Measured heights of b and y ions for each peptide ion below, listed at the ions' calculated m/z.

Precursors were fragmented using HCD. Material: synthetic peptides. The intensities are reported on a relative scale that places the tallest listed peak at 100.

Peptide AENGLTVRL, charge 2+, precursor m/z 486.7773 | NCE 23
132.102 5 y1
201.087 55 b2
288.203 11 y2
315.130 12 b3
372.151 8 b4
386.737 15 y7++
387.271 11 y3
421.230 6 b8++
451.259 5 y8++
485.235 8 b5
488.319 63 y4
586.283 2 b6
601.403 17 y5
658.425 41 y6
772.468 100 y7
841.453 3 b8
901.510 2 y8

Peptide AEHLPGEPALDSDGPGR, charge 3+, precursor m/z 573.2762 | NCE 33
175.119 4 y1
232.140 2 y2
329.193 9 y3
338.146 52 b3
367.677 7 b7++
386.215 100 y4
408.696 1 y8++
416.203 41 b8++
451.230 64 b4
451.722 12 b9++
492.741 18 y10++
501.242 20 y5
508.264 3 b10++
548.283 5 b5
588.274 60 y6
605.304 8 b6
703.301 95 y7
734.347 56 b7
816.385 45 y8
887.422 18 y9
902.437 30 b9
984.474 8 y10
1015.521 2 b10

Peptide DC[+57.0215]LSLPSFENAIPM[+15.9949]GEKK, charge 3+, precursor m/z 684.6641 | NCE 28
147.113 3 y1
275.208 4 y2
276.065 54 b2
353.184 3 y6++
389.149 11 b3
461.272 1 y4
476.181 8 b4
608.307 1 y5
640.321 3 y11++
683.837 4 y12++
705.360 35 y6
732.364 100 y13++
788.906 19 y14++
818.444 4 y7
832.422 45 y15++
888.964 33 y16++
889.481 31 y8
1003.524 4 y9
1132.567 2 y10
1463.720 1 y13

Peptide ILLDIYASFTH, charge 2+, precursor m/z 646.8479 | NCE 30
156.077 18 y1
227.175 100 b2
257.124 22 y2
340.259 7 b3
404.193 7 y3
455.286 26 b4
491.225 24 y4
562.262 32 y5
725.325 50 y6
838.409 22 y7
953.436 43 y8
1066.520 61 y9
1179.604 12 y10

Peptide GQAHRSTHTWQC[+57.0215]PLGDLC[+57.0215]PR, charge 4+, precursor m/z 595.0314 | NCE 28
175.119 3 y1
272.172 8 y2
273.147 3 y4++
430.874 9 b11+++
432.202 11 y3
464.239 13 y8++
484.218 20 b12+++
488.739 4 b9++
545.286 26 y4
573.271 3 b15+++
581.779 9 b10++
645.808 38 b11++
660.313 12 y5
717.335 100 y6
725.823 64 b12++
830.419 9 y7
830.892 4 b14++
875.423 2 b8
916.916 7 b16++
927.472 14 y8

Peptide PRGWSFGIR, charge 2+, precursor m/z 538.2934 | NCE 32
175.119 79 y1
254.161 40 b2
288.203 6 y2
311.183 4 b3
345.224 6 y3
394.696 6 b7++
451.238 2 b8++
489.767 19 y8++
492.293 9 y4
497.262 2 b4
579.325 18 y5
584.294 8 b5
731.362 12 b6
765.404 11 y6
788.384 47 b7
822.426 100 y7
901.468 33 b8

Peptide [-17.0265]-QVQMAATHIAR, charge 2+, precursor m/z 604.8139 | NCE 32
175.119 9 y1
211.108 9 b2
246.156 14 y2
299.177 3 y5++
334.696 5 y6++
339.166 100 b3
359.240 12 y3
370.214 9 y7++
435.734 11 y8++
470.207 23 b4
482.239 3 b9++
496.299 22 y4
499.764 3 y9++
541.244 15 b5
597.347 34 y5
612.281 3 b6
668.384 56 y6
713.329 1 b7
739.421 58 y7
850.388 3 b8
870.461 32 y8
963.472 2 b9
998.520 2 y9
1034.509 2 b10

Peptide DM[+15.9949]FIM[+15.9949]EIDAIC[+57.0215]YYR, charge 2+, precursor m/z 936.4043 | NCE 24
175.119 16 y1
263.070 56 b2
338.182 16 y2
410.138 85 b3
501.246 25 y3
523.222 43 b4
661.276 94 y4
670.258 23 b5
675.297 6 y10++
731.839 5 y11++
774.360 27 y5
799.300 31 b6
805.373 15 y12++
845.397 30 y6
878.891 2 y13++
912.384 27 b7
960.424 100 y7
1027.411 7 b8
1073.508 42 y8
1098.448 24 b9
1202.551 47 y9
1211.532 17 b10
1349.586 88 y10
1371.563 2 b11
1462.671 17 y11
1609.739 8 y12

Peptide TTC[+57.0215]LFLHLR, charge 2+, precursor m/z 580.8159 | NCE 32
175.119 13 y1
203.103 22 b2
288.203 18 y2
343.211 4 y5++
363.133 14 b3
399.753 4 y6++
425.262 41 y3
476.217 3 b4
479.768 31 y7++
530.292 14 y8++
538.346 46 y4
623.286 2 b5
685.414 100 y5
798.498 63 y6
873.429 3 b7
958.529 86 y7
1059.577 5 y8

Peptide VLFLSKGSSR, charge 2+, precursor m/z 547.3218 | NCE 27
175.119 2 y1
213.160 31 b2
311.169 2 y6++
349.183 2 y3
360.228 27 b3
367.711 9 y7++
406.204 21 y4
441.246 100 y8++
473.312 5 b4
497.788 36 y9++
534.299 15 y5
560.344 3 b5
621.331 45 y6
688.439 1 b6
734.416 27 y7
881.484 41 y8
994.568 2 y9

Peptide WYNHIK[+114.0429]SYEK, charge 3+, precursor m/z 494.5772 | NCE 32
147.113 73 y1
276.155 32 y2
350.150 4 b2
384.698 2 y5++
439.219 27 y3
441.240 8 y6++
509.769 89 y7++
526.251 100 y4
566.791 59 y8++
601.252 6 b4
648.323 93 y9++
668.309 8 b9++
714.336 24 b5
768.389 86 y5
881.473 46 y6
1018.532 18 y7

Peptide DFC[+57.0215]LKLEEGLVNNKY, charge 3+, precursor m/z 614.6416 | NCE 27
182.081 12 y1
263.103 25 b2
310.176 10 y2
319.169 18 y5++
375.711 5 y6++
404.222 3 y7++
423.133 23 b3
424.219 11 y3
453.723 2 b7++
468.743 3 y8++
518.244 3 b8++
536.217 7 b4
538.262 60 y4
546.755 12 b9++
589.806 4 y10++
603.297 8 b10++
637.330 64 y5
653.854 13 y11++
664.312 2 b5
710.396 31 y12++
750.414 8 y6
777.396 8 b6
790.411 100 y13++
807.436 23 y7
906.439 11 b7
936.479 9 y8
1035.482 5 b8
1065.521 2 y9
1092.503 24 b9
1178.605 3 y10
1205.587 10 b10

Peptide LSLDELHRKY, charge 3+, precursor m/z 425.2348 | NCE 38
182.081 4 y1
201.123 53 b2
302.172 18 y4++
310.176 10 y2
358.714 16 y5++
423.235 13 y6++
466.277 41 y3
480.749 31 y7++
537.291 12 y8++
580.807 14 y9++
603.336 100 y4
716.420 55 y5
845.463 45 y6
960.490 82 y7
1073.574 1 y8

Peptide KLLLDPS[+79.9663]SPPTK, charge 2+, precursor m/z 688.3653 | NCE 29
147.113 36 y1
242.186 19 b2
248.160 19 y2
345.213 6 y3
355.270 28 b3
442.266 65 y4
468.354 20 b4
529.298 20 y5
583.381 100 b5
615.312 6 b11++
793.349 43 y7
908.376 11 y8
934.465 7 b8
1021.460 15 y9
1134.544 16 y10
1247.628 12 y11